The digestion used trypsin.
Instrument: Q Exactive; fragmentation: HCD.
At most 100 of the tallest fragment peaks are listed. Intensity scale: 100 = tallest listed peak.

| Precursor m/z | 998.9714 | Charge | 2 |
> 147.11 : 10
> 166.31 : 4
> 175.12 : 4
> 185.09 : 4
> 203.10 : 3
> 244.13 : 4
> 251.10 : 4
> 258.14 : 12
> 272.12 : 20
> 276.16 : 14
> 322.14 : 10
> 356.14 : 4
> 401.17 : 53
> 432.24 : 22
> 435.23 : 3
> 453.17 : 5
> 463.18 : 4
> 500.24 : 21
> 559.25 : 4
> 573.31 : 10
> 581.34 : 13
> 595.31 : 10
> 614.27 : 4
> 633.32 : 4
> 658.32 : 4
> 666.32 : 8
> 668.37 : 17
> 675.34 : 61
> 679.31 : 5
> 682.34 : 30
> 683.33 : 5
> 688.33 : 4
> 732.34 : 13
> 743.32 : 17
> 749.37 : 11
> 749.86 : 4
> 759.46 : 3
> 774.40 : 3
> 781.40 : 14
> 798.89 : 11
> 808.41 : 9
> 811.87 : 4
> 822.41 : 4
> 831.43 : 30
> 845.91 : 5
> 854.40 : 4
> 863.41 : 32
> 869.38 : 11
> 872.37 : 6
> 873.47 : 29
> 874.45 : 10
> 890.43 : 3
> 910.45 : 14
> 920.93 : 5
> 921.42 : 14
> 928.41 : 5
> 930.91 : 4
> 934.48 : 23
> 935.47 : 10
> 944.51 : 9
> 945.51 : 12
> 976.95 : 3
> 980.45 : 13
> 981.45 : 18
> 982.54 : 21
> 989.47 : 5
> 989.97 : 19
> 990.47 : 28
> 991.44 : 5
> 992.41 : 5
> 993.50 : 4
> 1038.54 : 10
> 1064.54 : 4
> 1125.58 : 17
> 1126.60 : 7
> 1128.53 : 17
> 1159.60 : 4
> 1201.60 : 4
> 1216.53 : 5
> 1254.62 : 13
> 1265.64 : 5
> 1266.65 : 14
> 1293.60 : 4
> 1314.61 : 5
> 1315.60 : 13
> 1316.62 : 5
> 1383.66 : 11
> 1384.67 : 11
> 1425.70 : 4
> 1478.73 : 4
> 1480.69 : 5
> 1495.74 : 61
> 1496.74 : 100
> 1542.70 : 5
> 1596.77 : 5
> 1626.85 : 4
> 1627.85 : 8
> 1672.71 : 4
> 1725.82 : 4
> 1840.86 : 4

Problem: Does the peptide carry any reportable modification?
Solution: Yes, report carbamidomethylation on the N-terminus.

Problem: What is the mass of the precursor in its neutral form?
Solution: From (m/z − 1.00728) × 2 we get 1995.928 Da.

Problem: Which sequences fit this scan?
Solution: (cam)-VDEVNEESKEVSYGVEK [highly likely, 90%]

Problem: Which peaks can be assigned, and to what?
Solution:
147.11: y1
244.13: a2
258.14: y2-H2O
272.12: b2
276.16: y2
401.17: b3
432.24: y4
500.24: b4
595.31: y5
614.27: b5
682.34: y6
683.33: y12-H2O++
743.32: b6
781.40: y7
798.89: y14++
811.87: b14++
854.40: y15-H2O++
863.41: y15++
872.37: b7
910.45: y8
920.93: y16++
989.97: parent-H2O++
990.47: parent-NH3++
1038.54: y9
1125.58: y10
1216.53: b10
1254.62: y11
1315.60: b11
1383.66: y12
1384.67: y12 M+1
1480.69: y13-NH3
1596.77: y14
1725.82: y15
1840.86: y16

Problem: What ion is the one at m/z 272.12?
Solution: m/z 272.12 corresponds to b2, i.e. the first 2 residues (VD), charge 1+.

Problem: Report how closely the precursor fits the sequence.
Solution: Theory gives m/z 998.9709; the error is then +0.5 ppm.

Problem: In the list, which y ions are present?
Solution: y1, y2, y4, y5, y6, y7, y8, y9, y10, y11, y12, y14, y15 and y16.